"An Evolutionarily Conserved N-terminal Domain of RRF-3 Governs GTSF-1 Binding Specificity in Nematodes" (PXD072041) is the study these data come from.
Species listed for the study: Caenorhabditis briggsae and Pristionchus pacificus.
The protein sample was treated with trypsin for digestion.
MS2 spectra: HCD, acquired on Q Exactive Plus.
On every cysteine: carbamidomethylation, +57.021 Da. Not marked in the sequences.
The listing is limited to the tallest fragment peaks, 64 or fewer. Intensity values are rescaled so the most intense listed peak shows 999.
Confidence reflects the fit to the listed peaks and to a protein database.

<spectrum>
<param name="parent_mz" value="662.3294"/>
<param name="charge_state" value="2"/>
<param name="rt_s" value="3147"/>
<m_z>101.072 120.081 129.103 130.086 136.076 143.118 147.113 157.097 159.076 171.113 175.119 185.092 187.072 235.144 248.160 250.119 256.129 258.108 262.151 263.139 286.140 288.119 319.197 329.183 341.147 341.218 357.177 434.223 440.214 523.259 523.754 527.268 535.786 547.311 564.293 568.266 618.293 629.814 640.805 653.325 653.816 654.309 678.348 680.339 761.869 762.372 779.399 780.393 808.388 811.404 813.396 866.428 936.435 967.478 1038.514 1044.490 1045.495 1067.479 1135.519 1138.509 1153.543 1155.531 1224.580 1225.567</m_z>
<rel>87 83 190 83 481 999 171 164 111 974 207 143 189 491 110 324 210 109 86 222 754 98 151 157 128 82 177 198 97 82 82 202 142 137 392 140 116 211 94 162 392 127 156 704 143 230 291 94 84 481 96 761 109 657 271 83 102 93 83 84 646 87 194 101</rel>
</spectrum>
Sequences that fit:
1) VADATSTMIDATK, probability 99%
Molecular formula: C54H94N14O22S
Calculated mass: 1322.6388 Da
Bond coverage: 12 of 12
Protein: FERM domain containing protein (WBGene00099205, A0A2A6BVE8)
Protein's organism: Pristionchus pacificus
Residues whose order the peaks leave open: none
Fragment matches:
  147.113 y1
  248.160 y2
  319.197 y3
  434.223 y4
  547.311 y5
  678.348 y6
  779.399 y7
  866.428 y8
  967.478 y9
  1038.514 y10
  1153.543 y11
  1224.580 y12
  171.113 b2
  286.140 b3
  357.177 b4
  129.103 y1-H2O
  130.086 y1-NH3
  762.372 y7-NH3
  568.266 y11-H2O++
  440.214 b5-H2O
  143.118 a2
  329.183 a4
  653.325 precursor-H2O++
  653.816 precursor-NH3++
  159.076 int(AD-CO)
  187.072 int(AD)
  258.108 int(ADA)
  288.119 int(DAT)